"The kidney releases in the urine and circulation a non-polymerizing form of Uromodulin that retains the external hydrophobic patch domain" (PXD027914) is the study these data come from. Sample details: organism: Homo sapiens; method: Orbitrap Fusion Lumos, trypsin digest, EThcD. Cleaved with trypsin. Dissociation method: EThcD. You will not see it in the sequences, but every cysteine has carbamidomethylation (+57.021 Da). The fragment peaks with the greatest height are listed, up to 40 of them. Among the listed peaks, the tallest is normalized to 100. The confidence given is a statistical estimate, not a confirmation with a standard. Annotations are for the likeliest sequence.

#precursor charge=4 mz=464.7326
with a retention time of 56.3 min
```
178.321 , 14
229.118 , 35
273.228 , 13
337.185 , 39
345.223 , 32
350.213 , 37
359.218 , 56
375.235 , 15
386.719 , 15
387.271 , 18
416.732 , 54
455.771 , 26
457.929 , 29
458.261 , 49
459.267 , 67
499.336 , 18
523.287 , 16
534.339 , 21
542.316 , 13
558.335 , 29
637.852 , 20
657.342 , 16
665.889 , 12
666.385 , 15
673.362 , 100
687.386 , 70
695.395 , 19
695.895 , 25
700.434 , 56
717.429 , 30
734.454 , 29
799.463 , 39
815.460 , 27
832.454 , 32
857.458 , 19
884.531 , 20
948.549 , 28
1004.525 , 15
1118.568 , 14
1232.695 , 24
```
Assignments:
y3 +ISR	375.24
z3 +ISR	359.22
Interpretation: LHSMIANRPDWCISR (very low, 35%); or something else (moderate, 65%)
Measured neutral mass: 1854.901 Da